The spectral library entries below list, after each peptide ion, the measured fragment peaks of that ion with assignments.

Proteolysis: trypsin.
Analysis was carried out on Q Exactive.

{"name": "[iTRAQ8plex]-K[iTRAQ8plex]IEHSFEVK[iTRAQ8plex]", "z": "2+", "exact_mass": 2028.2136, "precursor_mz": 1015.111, "mz_array": [203.184, 201.183, 737.509, 1725.006, 1579.948, 143.109, 451.315, 141.093, 790.478, 145.101, 147.110, 221.194, 219.194, 905.007, 906.022, 305.211, 740.420, 850.586, 1726.974, 1292.698, 1578.891, 913.528, 1479.811, 550.381, 979.625, 163.111, 1116.680, 1581.922, 789.955, 159.104, 679.425, 1506.821, 1707.962, 1179.626, 1504.797, 1006.604, 1812.019, 1050.585, 434.252, 558.849, 517.312, 1275.752, 1869.085, 1176.607, 1810.992, 826.491, 593.358, 537.338, 675.900, 780.942, 660.418, 163.098, 709.512, 102.086, 110.072], "intensity_array": [100, 87, 73, 73, 71, 60, 60, 56, 55, 53, 53, 48, 48, 38, 37, 34, 29, 27, 25, 20, 20, 19, 19, 19, 18, 18, 17, 17, 17, 15, 9, 9, 8, 8, 8, 7, 7, 7, 7, 7, 7, 7, 7, 7, 6, 6, 6, 6, 6, 6, 5, 5, 5, 5, 4], "ion": ["", "", "b1", "", "", "", "y1", "", "", "", "", "", "", "", "", "tag ion", "b7²⁺", "b2", "", "y8", "b8", "y5", "b7", "y2", "b3", "", "b4", "", "b8²⁺", "", "y3", "", "", "y7", "", "precursor-NH3²⁺", "", "y6", "", "b4²⁺", "", "", "", "", "", "y4", "b5-H2O²⁺", "", "b6²⁺", "b8-H2O²⁺", "", "", "a1", "", "immonium H"]}
Assignment confidence: 99%

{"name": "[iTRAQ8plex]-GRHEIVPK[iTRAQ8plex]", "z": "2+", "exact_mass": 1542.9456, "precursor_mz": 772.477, "mz_array": [201.183, 1239.745, 203.183, 548.369, 219.194, 996.584, 221.194, 968.593, 143.109, 1401.864, 784.433, 880.484, 763.966, 1222.732, 1397.838, 1325.769, 1111.658, 145.101, 147.110, 141.093, 979.559, 518.336, 897.517, 1402.851, 758.491, 451.313, 163.110, 1383.845, 476.309, 1221.732, 392.721, 1112.647, 1323.744, 767.404, 1398.822, 498.800, 159.104, 1384.832, 663.382, 1379.820, 449.264, 881.502, 305.210, 1110.643, 638.366, 879.981, 1238.738, 655.388, 763.478, 662.380, 1515.966, 323.220, 612.374, 282.172, 378.722, 435.264, 163.099, 362.232, 190.151, 103.089, 110.071, 226.154, 330.183], "intensity_array": [100, 99, 88, 79, 59, 52, 43, 40, 37, 30, 29, 29, 28, 28, 26, 25, 25, 24, 24, 23, 22, 21, 20, 19, 19, 18, 18, 17, 15, 15, 15, 15, 14, 14, 14, 13, 13, 13, 12, 11, 11, 11, 6, 6, 6, 5, 5, 5, 5, 5, 5, 5, 5, 4, 4, 4, 4, 4, 4, 4, 3, 3, 3], "ion": ["", "", "", "y2", "", "b6", "", "a6", "", "", "b4", "b5-NH3", "precursor-NH3²⁺", "", "", "", "", "", "", "", "b6-NH3", "b2", "b5", "", "", "y1", "", "", "", "", "b4²⁺", "", "", "b4-NH3", "", "b6²⁺", "", "", "", "", "b5²⁺", "", "tag ion", "", "b3-NH3", "", "", "b3", "precursor-H2O²⁺", "", "", "", "", "", "", "", "", "b1", "", "", "immonium H", "", ""]}
Assignment confidence: 99%

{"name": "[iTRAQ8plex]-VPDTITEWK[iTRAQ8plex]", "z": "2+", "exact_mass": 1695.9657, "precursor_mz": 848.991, "mz_array": [404.278, 145.101, 201.183, 203.184, 141.093, 143.109, 147.110, 305.209, 219.194, 1293.699, 163.111, 451.315, 110.072, 221.194, 637.393, 376.283, 136.076, 159.092, 159.104, 163.098, 304.228, 175.119, 867.477, 314.136, 323.220, 160.088, 1081.598, 296.125, 1393.755, 1392.746, 612.298, 138.055, 508.336, 989.494, 551.275, 766.434, 548.366, 621.317, 189.090, 130.065, 1062.543, 427.221, 420.238, 303.176, 403.274, 760.443, 213.087, 197.129, 102.085, 583.301, 458.271, 1141.628, 616.352, 190.153, 962.515, 129.102, 639.295, 434.256, 600.814, 418.293, 347.207, 329.175, 169.098, 108.450], "intensity_array": [100, 59, 56, 44, 42, 39, 39, 35, 33, 33, 31, 30, 28, 27, 18, 18, 16, 16, 15, 15, 15, 12, 11, 10, 10, 7, 7, 7, 6, 6, 4, 4, 4, 4, 4, 4, 3, 3, 3, 3, 3, 3, 3, 3, 3, 3, 3, 3, 3, 3, 3, 3, 3, 3, 3, 3, 2, 2, 2, 2, 2, 2, 2, 2], "ion": ["b1", "", "", "", "", "", "", "tag ion", "", "y8", "", "y1", "", "", "y2", "a1", "", "immonium W", "", "", "", "", "y4", "", "", "", "y6", "", "", "", "", "", "", "", "", "y3", "", "", "", "", "", "", "", "", "", "", "", "", "", "", "", "", "b3", "", "", "", "", "y4²⁺", "", "", "", "", "", ""]}
Assignment confidence: 98%